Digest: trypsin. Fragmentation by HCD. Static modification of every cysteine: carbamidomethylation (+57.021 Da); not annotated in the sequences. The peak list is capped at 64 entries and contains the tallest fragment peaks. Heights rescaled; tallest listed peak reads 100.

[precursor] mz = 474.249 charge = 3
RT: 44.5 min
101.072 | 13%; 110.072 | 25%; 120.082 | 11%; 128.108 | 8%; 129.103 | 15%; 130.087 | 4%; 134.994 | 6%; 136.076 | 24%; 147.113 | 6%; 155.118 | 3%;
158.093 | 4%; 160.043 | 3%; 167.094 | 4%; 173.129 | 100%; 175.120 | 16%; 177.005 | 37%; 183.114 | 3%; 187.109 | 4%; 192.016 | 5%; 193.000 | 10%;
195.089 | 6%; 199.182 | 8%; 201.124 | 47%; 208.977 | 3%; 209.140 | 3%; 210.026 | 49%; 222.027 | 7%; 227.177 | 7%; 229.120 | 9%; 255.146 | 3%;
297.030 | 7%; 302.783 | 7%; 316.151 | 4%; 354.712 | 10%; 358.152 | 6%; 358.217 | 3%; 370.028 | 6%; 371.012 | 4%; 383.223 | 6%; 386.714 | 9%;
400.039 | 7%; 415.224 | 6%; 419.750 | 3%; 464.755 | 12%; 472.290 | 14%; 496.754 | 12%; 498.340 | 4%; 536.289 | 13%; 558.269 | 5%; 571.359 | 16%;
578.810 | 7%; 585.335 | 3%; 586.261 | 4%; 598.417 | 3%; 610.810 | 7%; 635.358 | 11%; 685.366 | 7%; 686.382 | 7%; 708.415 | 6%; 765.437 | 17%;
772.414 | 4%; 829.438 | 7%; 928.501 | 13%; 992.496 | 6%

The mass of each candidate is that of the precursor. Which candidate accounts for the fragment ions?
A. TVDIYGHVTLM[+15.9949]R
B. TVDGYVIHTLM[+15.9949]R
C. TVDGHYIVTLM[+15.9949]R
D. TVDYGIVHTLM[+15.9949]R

Selected: A, TVDIYGHVTLM[+15.9949]R. b and y ions matched to peaks: 12 for A, 5 for B, 6 for C and 7 for D.

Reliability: 99%
Ions assigned: 175.120 = y1; 536.289 = y4; 635.358 = y5; 772.414 = y6; 386.714 = y6++; 829.438 = y7; 415.224 = y7++; 992.496 = y8; 496.754 = y8++; 610.810 = y10++; 201.124 = b2; 316.151 = b3; 158.093 = y1-NH3; 472.290 = y4-CH4SO; 571.359 = y5-CH4SO; 708.415 = y6-CH4SO; 354.712 = y6-CH4SO++; 765.437 = y7-CH4SO; 383.223 = y7-CH4SO++; 928.501 = y8-CH4SO; 464.755 = y8-CH4SO++; 578.810 = y10-CH4SO++; 183.114 = b2-H2O; 173.129 = a2; 167.094 = int. GH-CO; 195.089 = int. GH; 229.120 = int. DI; 358.152 = int. YGH; 110.072 = H immonium; 136.076 = Y immonium